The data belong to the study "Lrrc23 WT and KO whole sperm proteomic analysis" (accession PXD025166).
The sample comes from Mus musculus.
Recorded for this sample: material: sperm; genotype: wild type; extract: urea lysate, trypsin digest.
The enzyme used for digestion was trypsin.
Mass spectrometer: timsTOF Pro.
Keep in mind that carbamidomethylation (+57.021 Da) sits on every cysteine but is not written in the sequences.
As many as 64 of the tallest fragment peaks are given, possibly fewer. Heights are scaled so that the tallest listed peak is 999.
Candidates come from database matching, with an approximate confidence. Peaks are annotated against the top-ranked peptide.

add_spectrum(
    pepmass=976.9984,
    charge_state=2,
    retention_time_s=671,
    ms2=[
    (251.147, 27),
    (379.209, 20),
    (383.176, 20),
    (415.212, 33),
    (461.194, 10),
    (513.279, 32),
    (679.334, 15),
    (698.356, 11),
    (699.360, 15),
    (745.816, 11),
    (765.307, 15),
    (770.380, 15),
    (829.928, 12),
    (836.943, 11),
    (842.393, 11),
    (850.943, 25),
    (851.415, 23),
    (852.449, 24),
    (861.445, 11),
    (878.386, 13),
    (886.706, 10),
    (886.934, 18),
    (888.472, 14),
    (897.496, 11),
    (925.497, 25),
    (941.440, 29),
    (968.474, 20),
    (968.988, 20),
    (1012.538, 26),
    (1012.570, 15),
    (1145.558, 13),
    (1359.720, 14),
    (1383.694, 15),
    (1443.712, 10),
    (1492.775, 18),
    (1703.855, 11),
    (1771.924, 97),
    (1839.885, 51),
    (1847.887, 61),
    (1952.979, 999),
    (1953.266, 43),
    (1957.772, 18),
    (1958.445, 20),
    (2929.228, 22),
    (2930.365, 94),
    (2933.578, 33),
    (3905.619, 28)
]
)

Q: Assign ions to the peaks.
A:
y9 1012.538
y12 1383.694
y14++ 770.380
y16 1839.885
b2 251.147
b4 513.279
b6 698.356
b8 941.440
b13 1492.775
b15++ 850.943
b16 1771.924
y8-H2O 897.496
precursor-NH3++ 968.474
precursor 1952.979

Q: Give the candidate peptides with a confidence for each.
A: IHYVGQNEPELLVAHAY - confident

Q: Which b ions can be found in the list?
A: b2, b4, b6, b8, b13, b15 and b16.

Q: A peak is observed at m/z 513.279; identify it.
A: The signal at m/z 513.279 is annotated b4: the first 4 residues (IHYV), charge 1+.

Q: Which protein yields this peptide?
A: Heme oxygenase 2 (Hmox2, O70252), residues 137 to 153.